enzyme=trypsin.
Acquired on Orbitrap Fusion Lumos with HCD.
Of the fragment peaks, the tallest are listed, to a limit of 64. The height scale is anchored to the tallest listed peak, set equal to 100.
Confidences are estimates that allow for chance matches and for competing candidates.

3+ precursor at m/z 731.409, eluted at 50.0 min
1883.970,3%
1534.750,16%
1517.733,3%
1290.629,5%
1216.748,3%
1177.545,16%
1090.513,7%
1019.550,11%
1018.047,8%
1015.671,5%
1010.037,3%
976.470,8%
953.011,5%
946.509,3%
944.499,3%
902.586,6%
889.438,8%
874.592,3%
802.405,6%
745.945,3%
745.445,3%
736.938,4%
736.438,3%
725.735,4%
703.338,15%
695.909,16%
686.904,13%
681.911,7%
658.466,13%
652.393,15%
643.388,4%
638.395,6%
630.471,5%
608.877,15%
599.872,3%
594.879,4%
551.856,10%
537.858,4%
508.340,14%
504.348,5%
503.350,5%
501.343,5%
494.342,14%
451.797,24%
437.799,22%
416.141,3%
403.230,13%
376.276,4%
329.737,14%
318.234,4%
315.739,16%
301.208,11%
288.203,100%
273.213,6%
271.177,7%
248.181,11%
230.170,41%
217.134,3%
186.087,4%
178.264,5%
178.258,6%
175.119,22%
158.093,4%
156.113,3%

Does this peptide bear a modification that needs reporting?
Yes. Modification entry: a TMT 6/10/11-plex tag on the N-terminus and a TMT 6/10/11-plex tag on K2.

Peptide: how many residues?
It contains 16 residues.

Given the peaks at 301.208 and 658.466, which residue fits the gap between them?
Spacing 357.258 -> lysine (K) with a TMT 6/10/11-plex tag, residue mass 357.258.

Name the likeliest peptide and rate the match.
[TMT6plex]-AK[TMT6plex]PFLSNSSVGQDDIR
Certainty: very high

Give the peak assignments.
175.119 = y1 +R, 288.203 = y2 +I, 403.230 = y3 +D, 703.338 = y6 +GQD, 802.405 = y7 +V, 889.438 = y8 +S, 976.470 = y9 +S, 1090.513 = y10 +N, 1177.545 = y11 +S, 1290.629 = y12 +L, 1534.750 = y14 +PF, 946.509 = y15^2+ +K[TMT6plex], 301.208 = b1 +[TMT6plex]-A, 658.466 = b2 +K[TMT6plex], 329.737 = b2^2+, 902.586 = b4 +PF, 451.797 = b4^2+, 1015.671 = b5 +L, 508.340 = b5^2+, 551.856 = b6^2+ +S, 1216.748 = b7 +N, 608.877 = b7^2+, 652.393 = b8^2+ +S, 695.909 = b9^2+ +S, 745.445 = b10^2+ +V, 953.011 = b14^2+, 158.093 = y1-17, 271.177 = y2-17, 1517.733 = y14-17, 599.872 = b7-18^2+, 643.388 = b8-18^2+, 686.904 = b9-18^2+, 736.438 = b10-18^2+, 944.499 = b14-17^2+, 273.213 = a1, 630.471 = a2, 874.592 = a4, 725.735 = precursor-17^3+, 186.087 = GQ internal, 416.141 = GQDD internal, 230.170 = intact tag, 736.938 = b10-18^2+ M+1, 745.945 = b10^2+ M+1

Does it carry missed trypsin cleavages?
None were missed.

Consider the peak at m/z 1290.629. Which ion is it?
m/z 1290.629: y12, the last 12 residues (LSNSSVGQDDIR), charge 1+.

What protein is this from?
SH3 and PX domain-containing protein 2B (Sh3pxd2b, A0A8C2LT60), residues 799 to 814 (other genes whose proteins hold it: 1).

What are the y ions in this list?
y1, y2, y3, y6, y7, y8, y9, y10, y11, y12, y14 and y15.